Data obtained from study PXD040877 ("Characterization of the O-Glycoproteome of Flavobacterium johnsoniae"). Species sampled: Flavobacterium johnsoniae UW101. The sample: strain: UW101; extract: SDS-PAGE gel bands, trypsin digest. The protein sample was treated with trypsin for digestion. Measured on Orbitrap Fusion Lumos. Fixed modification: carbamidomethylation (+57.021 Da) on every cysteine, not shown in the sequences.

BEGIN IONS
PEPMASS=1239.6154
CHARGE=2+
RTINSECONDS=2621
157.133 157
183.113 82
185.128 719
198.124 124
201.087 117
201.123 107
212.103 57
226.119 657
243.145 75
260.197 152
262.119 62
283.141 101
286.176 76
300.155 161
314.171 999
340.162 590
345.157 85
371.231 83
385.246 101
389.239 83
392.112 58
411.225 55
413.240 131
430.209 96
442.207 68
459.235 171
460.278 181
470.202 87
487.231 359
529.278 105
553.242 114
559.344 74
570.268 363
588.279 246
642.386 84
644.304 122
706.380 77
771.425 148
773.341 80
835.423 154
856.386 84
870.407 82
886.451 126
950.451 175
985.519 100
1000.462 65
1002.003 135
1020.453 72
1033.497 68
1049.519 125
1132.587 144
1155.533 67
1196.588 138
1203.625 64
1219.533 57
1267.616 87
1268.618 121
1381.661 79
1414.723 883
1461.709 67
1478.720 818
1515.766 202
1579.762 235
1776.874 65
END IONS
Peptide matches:
1. IAEVPQNFTPNAFVDEM(ox)VAELK | 0.99
Mods: oxidation on M17; Molecular formula: C111H172N26O36S; Calculated mass: 2477.2148 Da; Error: +0.6 ppm; Explained intensity: 83%; Backbone bonds with an ion: 16 of 21; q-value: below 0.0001; Source protein: GMP synthase [glutamine-hydrolyzing] (guaA, A5FHB4); Measured neutral mass: 2477.216 Da; Stretches of unproven order: I1-A2, P5-F8, L21-K22
Peak assignments: 157.13 = a(2) | 185.13 = b(2) | 198.12 = PQ-CO internal | 201.09 = AE internal | 212.10 = PN internal | 226.12 = PQ internal | 260.20 = y(2) | 262.12 = NF internal | 283.14 = PNA internal | 286.18 = a(3) | 300.16 = AEV internal | 314.17 = b(3) | 340.16 = PQN internal | 371.23 = y(3)-H2O | 385.25 = a(4) | 389.24 = y(3) | 392.11 = DEM(ox) internal | 413.24 = b(4) | 430.21 = PNAF internal | 460.28 = y(4) | 487.23 = PQNF internal | 529.28 = PNAFV internal | 559.34 = y(5) | 588.28 = PQNFT internal | 642.39 = y(6)-CH4SO | 644.30 = PNAFVD internal | 706.38 = y(6) | 771.43 = y(7)-CH4SO | 835.42 = y(7) | 886.45 = y(8)-CH4SO | 950.45 = y(8) | 985.52 = y(9)-CH4SO | 1033.50 = y(18)(2+) | 1049.52 = y(9) | 1132.59 = y(10)-CH4SO | 1196.59 = y(10) | 1203.63 = y(11)-CH4SO | 1267.62 = y(11) | 1268.62 = y(11) M+1 | 1381.66 = y(12) | 1414.72 = y(13)-CH4SO | 1478.72 = y(13) | 1515.77 = y(14)-CH4SO | 1579.76 = y(14) | 1776.87 = y(16)-CH4SO